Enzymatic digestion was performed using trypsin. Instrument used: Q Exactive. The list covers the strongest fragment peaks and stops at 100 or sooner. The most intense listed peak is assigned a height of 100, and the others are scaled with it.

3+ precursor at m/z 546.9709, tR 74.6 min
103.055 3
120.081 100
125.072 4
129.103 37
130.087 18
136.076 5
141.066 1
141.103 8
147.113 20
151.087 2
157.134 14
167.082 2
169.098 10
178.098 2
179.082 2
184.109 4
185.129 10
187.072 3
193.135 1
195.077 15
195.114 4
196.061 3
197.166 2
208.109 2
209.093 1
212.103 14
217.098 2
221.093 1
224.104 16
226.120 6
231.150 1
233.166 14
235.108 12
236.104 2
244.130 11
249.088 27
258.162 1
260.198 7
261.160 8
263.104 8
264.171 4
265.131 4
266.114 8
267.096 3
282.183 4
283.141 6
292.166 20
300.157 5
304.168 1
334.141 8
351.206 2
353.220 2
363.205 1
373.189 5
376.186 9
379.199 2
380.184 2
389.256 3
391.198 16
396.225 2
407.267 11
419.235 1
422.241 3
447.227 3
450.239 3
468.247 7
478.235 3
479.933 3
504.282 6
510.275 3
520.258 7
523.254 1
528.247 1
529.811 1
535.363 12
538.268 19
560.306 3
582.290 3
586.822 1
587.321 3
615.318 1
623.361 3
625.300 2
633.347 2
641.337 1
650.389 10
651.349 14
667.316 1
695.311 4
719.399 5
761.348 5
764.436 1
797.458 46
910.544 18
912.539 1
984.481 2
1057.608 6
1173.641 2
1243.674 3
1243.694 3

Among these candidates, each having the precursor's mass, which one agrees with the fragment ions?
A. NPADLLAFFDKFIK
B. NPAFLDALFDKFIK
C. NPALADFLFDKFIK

C, peptide NPALADFLFDKFIK. Matches among the b and y ions: 8 for A, 9 for B and 14 for C.

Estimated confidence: confident, 99%
Peak annotations:
120.081 imm F
129.103 y1-H2O
130.087 y1-NH3
141.103 int(PA-CO)
147.113 y1
157.134 int(AL-CO)
169.098 int(PA)
184.109 a2
185.129 int(AL)
187.072 int(AD)
195.077 b2-NH3
212.103 b2
233.166 int(FL-CO)
235.108 int(DF-CO)
244.130 int(DK)
260.198 y2
261.160 int(FL)
263.104 int(DF)
265.131 b3-H2O
266.114 b3-NH3
282.183 int(PAL)
283.141 b3
300.157 int(LAD)
334.141 int(ADF)
353.220 int(PALA)
376.186 int(DFL)
379.199 b4-NH3
389.256 y3-H2O
391.198 int(FDK)
396.225 b4
407.267 y3
447.227 int(LADF)
450.239 b5-NH3
468.247 int(PALAD)
504.282 int(LFDK)
523.254 int(DFLF)
535.363 y4
538.268 int(FDKF)
582.290 b6
586.822 y9++
615.318 int(PALADF)
650.389 y5
797.458 y6
910.544 y7
1057.608 y8
1243.674 y10